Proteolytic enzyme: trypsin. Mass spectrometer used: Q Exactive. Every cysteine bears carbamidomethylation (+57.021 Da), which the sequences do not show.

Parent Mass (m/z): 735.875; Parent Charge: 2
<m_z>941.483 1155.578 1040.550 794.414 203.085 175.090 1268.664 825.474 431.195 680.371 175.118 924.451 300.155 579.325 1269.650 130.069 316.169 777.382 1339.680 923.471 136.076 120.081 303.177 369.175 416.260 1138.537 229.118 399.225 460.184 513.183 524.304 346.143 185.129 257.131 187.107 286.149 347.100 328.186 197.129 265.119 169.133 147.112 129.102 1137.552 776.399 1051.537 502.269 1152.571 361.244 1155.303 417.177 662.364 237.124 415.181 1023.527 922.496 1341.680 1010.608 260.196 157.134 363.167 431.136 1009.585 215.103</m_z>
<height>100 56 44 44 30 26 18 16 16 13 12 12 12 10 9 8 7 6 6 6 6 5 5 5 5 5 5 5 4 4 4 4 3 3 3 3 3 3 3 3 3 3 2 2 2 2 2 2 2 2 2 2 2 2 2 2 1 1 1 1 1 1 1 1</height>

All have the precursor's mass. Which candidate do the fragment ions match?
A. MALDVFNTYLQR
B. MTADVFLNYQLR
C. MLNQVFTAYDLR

Choice A (MALDVFNTYLQR).

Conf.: secure
Ions assigned: Imm-F (120.08), Imm-Y (136.08), int AL-CO (157.13), a2 (175.09), y1 (175.12), int AL (185.13), int DV-CO (187.11), b2 (203.09), int DV (215.10), int LD (229.12), int TY-CO (237.12), int TY (265.12), y2-NH3 (286.15), int ALD (300.16), y2 (303.18), b3 (316.17), int LDV (328.19), int FNT (363.17), int ALDV (399.23), y3 (416.26), b4 (431.20), y4 (579.33), y5-H2O (662.36), y5 (680.37), y6-H2O (776.40), y6-NH3 (777.38), y6 (794.41), y7-H2O (923.47), y7-NH3 (924.45), y7 (941.48), y8-NH3 (1023.53), y8 (1040.55), y9 (1155.58), y10 (1268.66)